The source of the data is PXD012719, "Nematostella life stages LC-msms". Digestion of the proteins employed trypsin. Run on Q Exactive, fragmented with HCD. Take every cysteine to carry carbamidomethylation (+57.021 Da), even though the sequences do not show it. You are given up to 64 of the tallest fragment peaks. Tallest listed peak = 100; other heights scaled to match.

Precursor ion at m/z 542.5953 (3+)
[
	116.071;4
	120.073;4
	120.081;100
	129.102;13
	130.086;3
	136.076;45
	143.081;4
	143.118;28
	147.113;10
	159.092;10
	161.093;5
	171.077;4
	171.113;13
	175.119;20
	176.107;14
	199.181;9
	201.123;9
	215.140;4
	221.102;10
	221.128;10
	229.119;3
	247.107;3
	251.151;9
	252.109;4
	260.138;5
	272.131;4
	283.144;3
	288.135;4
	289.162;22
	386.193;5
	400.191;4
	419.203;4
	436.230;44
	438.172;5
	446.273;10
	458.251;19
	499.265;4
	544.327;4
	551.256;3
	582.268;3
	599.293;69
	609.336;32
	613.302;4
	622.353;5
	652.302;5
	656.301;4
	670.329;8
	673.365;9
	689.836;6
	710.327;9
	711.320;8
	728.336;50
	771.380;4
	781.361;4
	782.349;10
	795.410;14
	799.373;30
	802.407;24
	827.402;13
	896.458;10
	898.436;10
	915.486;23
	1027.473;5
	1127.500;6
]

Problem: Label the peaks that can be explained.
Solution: 175.12 [y1], 289.16 [y2], 436.23 [y3], 599.29 [y4], 728.34 [y5], 827.40 [y6], 1127.50 [y9], 499.27 [b4], 670.33 [b6], 799.37 [b7], 400.19 [b7^2], 898.44 [b8], 1027.47 [b9], 419.20 [y3-17], 582.27 [y4-17], 710.33 [y5-18], 781.36 [b7-18], 782.35 [b7-17], 221.13 [a2], 771.38 [a7], 201.12 [int(EV-28)], 215.14 [int(TI)], 229.12 [int(EV)], 251.15 [int(IH)], 252.11 [int(HN)], 438.17 [int(HNGE)], 120.08 [imm. F], 136.08 [imm. Y]

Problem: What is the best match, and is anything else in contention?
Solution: FTIHNGEVEYFNR (99%)